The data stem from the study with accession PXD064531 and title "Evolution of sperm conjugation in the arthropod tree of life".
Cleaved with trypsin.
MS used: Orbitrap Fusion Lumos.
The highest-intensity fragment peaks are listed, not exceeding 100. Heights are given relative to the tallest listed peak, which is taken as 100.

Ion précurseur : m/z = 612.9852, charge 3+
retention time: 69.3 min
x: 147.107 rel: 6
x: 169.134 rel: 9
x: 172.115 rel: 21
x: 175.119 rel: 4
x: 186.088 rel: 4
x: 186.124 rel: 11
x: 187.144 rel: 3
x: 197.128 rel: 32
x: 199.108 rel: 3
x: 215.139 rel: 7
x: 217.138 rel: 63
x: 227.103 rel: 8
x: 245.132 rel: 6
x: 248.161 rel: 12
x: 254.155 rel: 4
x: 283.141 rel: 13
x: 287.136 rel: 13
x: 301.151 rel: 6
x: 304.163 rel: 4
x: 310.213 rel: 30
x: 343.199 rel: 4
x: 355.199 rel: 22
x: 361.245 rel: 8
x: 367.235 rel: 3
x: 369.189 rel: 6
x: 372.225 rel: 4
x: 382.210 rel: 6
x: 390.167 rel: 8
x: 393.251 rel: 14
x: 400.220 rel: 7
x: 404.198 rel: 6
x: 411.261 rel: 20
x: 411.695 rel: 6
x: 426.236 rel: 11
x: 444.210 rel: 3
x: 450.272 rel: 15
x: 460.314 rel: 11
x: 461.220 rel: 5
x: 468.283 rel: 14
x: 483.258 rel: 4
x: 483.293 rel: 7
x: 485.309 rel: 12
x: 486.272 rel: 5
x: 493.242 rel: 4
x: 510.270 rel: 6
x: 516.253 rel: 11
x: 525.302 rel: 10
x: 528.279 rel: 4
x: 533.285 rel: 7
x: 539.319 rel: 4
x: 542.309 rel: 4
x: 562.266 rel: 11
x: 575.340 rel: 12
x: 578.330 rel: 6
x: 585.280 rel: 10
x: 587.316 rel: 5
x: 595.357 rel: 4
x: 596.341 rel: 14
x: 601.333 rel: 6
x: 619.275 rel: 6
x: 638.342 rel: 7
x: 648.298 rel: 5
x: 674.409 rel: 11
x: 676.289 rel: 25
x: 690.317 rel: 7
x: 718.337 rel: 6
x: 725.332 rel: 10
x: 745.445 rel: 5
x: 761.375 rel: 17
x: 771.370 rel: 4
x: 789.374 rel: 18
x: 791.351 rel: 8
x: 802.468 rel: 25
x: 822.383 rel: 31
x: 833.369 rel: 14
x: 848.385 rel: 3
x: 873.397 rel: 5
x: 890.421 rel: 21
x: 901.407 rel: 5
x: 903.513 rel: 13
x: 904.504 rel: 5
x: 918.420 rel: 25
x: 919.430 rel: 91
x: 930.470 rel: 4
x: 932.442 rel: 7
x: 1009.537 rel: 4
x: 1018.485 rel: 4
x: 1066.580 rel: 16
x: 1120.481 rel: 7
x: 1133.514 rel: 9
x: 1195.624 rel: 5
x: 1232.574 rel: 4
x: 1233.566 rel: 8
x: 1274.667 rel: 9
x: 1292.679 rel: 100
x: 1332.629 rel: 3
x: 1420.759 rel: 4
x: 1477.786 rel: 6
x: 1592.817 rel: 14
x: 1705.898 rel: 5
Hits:
1) MIN(deam)GKPEYTGAVDVLTK	high
Modified residues: deamidation on N3; Precursor error: -0.1 ppm; Intensity explained: 32%; Protein match: Mitochondrial 2-oxoglutarate/malate carrier protein (g.40966, A0A1B6FLT0); Location: 241-257; Order taken from the database: T16-K17
Ions assigned: 248.161 is y_2, 361.245 is y_3, 460.314 is y_4, 575.340 is y_5, 674.409 is y_6, 745.445 is y_7, 802.468 is y_8, 903.513 is y_9, 1066.580 is y_10, 1195.624 is y_11, 1292.679 is y_12, 1420.759 is y_13, 1477.786 is y_14, 1592.817 is y_15, 1705.898 is y_16, 245.132 is b_2, 771.370 is b_7, 1274.667 is y_12-18, 217.138 is a_2, 301.151 is internal N(deam)GK, 355.199 is internal KPE, 390.167 is internal PEY, 619.275 is internal PEYTGA